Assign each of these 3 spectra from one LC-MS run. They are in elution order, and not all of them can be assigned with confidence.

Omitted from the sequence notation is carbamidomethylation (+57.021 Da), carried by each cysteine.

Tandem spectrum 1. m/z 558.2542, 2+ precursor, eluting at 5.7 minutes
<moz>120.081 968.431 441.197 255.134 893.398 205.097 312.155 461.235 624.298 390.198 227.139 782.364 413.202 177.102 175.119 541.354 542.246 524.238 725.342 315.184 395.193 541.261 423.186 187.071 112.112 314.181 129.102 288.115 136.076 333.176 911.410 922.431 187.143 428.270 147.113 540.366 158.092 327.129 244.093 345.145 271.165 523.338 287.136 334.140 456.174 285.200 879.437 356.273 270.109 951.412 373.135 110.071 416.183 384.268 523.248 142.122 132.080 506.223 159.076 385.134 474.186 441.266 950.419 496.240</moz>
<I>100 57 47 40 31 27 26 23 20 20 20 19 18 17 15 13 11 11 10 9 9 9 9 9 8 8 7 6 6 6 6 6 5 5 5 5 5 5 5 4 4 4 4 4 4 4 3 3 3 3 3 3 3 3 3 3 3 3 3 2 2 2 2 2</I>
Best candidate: unassigned
Precursor neutral mass: 1114.494 Da

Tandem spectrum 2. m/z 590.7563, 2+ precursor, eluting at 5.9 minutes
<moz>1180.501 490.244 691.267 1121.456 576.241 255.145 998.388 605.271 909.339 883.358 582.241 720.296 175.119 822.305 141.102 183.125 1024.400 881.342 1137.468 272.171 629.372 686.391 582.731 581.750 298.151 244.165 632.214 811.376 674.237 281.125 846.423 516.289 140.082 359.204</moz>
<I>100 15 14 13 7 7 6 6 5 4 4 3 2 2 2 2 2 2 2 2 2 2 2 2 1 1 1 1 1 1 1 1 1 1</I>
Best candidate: none found
Precursor neutral mass: 1179.498 Da

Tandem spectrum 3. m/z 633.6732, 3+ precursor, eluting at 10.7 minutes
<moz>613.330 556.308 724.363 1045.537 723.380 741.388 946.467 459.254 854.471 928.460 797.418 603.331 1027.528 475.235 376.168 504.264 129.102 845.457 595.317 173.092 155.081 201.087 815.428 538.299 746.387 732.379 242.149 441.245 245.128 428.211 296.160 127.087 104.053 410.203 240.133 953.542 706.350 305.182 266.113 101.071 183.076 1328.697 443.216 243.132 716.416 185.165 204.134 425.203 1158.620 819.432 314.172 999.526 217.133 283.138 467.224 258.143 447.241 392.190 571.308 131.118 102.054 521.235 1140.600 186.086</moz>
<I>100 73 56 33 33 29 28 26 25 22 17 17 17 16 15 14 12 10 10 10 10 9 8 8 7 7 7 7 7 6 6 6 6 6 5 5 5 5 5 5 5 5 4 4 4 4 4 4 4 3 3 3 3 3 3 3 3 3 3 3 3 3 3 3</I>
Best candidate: unknown
Precursor neutral mass: 1897.998 Da

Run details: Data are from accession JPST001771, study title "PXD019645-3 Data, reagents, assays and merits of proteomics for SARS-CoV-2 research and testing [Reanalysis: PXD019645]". Conditions of this sample: material: cells. Protease for the digest: trypsin. Which instrument? Orbitrap Fusion Lumos.